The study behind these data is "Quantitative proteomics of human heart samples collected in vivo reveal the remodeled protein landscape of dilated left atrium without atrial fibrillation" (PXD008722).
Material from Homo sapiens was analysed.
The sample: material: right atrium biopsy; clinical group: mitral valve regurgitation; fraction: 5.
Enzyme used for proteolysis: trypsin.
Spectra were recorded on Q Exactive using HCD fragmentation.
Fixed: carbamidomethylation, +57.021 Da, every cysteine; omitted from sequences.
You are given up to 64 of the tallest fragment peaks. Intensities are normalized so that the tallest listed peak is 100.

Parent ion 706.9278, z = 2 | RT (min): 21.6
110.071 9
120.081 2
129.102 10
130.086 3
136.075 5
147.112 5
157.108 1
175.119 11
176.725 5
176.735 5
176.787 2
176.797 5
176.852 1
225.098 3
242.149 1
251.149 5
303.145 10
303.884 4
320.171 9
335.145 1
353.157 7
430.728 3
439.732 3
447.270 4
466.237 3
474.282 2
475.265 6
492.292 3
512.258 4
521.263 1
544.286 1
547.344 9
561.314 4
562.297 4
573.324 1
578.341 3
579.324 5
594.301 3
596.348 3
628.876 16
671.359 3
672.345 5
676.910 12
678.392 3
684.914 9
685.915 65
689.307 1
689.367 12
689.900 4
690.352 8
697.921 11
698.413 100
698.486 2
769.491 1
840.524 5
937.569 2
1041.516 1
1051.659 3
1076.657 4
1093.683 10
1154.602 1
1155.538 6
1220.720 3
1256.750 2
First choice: YRPRAPIIAVTR - very likely, 90%
Modified residues: none
Chemical formula: C64H109N21O15
Calculated mass: 1411.8412 Da
Explained intensity: 40%
Bonds covered: 4 of 11
Organism: Homo sapiens
Order not fixed by the main ion series: Y1-R2, P3-R4, P6-T11
Peak annotations:
m/z 698.413: prec-17^2
m/z 175.119: y1
m/z 697.921: prec-18^2
m/z 1093.683: y10
m/z 303.145: b2-17
m/z 320.171: b2
m/z 547.344: y10^2
m/z 840.524: y8
m/z 136.075: immonium Y
m/z 1076.657: y10-17
m/z 1220.720: b11-18
m/z 769.491: y7
m/z 157.108: y1-18
m/z 573.324: b4